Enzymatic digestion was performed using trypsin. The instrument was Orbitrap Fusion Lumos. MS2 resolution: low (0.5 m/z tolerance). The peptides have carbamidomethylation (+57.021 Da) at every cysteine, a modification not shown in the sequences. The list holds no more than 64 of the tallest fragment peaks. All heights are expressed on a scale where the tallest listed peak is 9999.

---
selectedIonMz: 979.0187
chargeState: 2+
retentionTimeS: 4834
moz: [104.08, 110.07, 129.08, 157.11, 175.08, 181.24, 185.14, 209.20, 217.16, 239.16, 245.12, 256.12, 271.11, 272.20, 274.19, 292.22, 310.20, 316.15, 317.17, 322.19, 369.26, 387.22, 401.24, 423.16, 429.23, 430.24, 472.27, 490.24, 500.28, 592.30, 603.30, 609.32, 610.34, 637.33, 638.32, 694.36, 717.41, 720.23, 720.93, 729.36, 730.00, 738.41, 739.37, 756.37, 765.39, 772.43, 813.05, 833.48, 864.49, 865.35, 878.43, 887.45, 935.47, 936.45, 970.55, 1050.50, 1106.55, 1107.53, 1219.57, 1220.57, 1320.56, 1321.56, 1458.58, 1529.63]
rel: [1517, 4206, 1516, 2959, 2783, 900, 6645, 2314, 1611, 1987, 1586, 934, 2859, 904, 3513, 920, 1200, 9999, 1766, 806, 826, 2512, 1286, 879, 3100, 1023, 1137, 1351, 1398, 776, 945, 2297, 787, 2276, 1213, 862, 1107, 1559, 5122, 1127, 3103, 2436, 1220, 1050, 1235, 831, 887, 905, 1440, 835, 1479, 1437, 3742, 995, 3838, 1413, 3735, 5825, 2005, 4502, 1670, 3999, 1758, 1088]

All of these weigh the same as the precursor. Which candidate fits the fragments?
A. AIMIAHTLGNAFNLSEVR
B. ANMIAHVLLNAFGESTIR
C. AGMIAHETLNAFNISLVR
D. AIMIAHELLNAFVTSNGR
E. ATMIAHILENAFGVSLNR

Option A.

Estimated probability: 0.99
Annotation: 104.08 immonium M, 110.07 immonium H, 157.11 a_2 or y_1-H2O, 175.08 y_1, 185.14 b_2, 256.12 y_2-H2O, 274.19 y_2, 316.15 b_3, 401.24 a_4, 429.23 b_4, 430.24 b_4 M+1, 472.27 a_5 or y_4-H2O, 490.24 y_4, 500.28 b_5, 603.30 y_5, 609.32 a_6, 637.33 b_6, 638.32 b_6 M+1, 717.41 y_6, 729.36 y_13²⁺, 738.41 b_7, 739.37 b_7 M+1, 765.39 y_14²⁺, 833.48 b_8-H2O, 864.49 y_7, 865.35 y_7 M+1, 887.45 y_16²⁺, 935.47 y_8, 936.45 y_8 M+1, 1106.55 y_10, 1219.57 y_11, 1320.56 y_12